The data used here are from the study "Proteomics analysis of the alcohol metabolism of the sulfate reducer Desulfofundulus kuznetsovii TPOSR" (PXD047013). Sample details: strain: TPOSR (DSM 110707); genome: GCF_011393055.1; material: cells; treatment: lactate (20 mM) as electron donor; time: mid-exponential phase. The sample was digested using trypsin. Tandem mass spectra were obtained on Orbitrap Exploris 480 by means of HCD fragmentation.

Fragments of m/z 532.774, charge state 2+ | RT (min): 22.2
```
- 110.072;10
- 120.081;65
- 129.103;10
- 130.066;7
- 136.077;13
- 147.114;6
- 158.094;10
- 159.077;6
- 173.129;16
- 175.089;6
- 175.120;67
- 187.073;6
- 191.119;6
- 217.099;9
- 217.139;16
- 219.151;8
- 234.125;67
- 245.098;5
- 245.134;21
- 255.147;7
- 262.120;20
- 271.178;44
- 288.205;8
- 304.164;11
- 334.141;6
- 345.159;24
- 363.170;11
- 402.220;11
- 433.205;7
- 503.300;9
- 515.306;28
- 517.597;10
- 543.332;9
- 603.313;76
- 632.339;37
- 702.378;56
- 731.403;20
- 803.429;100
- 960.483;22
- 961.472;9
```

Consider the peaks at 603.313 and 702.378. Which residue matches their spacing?
The peaks are 99.065 apart, matching valine (V) with residue mass 99.068.

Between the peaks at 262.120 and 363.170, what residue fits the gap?
With a residue mass of 101.048, threonine (T) matches the gap of 101.050.

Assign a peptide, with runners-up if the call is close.
1. NFTVAVEER [99%]

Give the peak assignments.
imm F at 120.081, y1-NH3 at 158.094, y1 at 175.120, a2 at 234.125, b2 at 262.120, y2 at 304.164, b3-H2O at 345.159, b3 at 363.170, y7(2+) at 402.220, y3 at 433.205, y5 at 603.313, b6 at 632.339, y6 at 702.378, y7 at 803.429

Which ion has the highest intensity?
m/z 803.429 represents y7, namely the last 7 residues (TVAVEER), charge 1+.

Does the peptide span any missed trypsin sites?
Zero.